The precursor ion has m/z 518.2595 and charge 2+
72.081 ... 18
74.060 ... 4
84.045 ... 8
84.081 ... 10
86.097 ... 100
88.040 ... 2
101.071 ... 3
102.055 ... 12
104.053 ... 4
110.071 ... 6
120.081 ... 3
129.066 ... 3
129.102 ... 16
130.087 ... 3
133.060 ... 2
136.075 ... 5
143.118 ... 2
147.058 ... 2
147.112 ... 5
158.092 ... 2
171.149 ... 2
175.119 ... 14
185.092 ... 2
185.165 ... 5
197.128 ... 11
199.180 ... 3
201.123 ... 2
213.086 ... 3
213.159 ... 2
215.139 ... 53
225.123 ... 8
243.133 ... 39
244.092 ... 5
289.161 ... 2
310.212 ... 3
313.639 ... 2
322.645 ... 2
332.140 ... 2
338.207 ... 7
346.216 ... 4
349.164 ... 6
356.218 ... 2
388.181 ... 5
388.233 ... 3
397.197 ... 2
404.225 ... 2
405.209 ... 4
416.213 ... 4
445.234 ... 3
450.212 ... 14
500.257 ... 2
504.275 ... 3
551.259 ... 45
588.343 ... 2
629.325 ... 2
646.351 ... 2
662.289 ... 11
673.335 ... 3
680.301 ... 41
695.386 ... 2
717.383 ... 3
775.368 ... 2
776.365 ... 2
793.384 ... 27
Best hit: ELLETTC[Propionamide]R
Conf.: very high, 99%
Modifications: propionamide on C7 | Monoisotopic mass: 1034.5066 Da | Intensity explained: 70% | Backbone bonds with an ion: 6 of 7
What each peak is: 86.097 imm(L/I) | 215.139 a2 | 551.259 y4 | 680.301 y5 | 243.133 b2 | 793.384 y6 | 175.119 y1 | 450.212 y3 | 102.055 a1 | 662.289 y5-H2O | 84.045 imm(E-H2O) | 225.123 b2-H2O | 338.207 b3-H2O | 349.164 y2 | 74.060 imm(T) | 356.218 b3 | 776.365 y6-NH3 | 332.140 y2-NH3 | 397.197 y6++ | 158.092 y1-NH3 | 775.368 y6-H2O

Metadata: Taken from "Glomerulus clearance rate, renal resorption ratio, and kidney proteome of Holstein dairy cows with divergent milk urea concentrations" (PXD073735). This sample is of Bos taurus origin. Conditions of this sample: strain: German Holstein; material: kidney cortex and medulla; medium: total mixed ration, 15% crude protein. The sample was digested using trypsin. For these measurements the instrument was Q Exactive HF.